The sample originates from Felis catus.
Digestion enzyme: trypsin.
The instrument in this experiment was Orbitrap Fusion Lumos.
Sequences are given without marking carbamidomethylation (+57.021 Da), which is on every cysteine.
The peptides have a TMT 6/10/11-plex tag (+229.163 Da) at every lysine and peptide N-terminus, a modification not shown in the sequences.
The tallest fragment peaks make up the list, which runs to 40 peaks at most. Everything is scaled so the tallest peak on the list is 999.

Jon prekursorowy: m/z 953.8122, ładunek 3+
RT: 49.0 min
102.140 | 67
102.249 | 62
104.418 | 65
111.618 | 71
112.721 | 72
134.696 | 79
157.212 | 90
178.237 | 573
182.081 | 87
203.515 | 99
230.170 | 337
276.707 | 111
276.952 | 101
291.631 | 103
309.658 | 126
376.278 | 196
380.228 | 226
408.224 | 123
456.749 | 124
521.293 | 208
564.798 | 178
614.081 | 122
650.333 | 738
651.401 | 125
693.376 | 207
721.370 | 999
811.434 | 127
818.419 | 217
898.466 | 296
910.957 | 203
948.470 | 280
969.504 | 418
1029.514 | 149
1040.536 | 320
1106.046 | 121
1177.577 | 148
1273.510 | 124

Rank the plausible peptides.
YQEAPPNVANNTGPHAASCFGAK (0.99)

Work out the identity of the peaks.
intact tag 230.170, y1 376.278, internal-PPNV 408.224, b2 521.293, b3 650.333, y4 651.401, a4 693.376, b4 721.370, y5 811.434, b5 818.419, y6 898.466, y7 969.504, b7 1029.514, y8 1040.536, y9 1177.577

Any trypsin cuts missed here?
None were missed.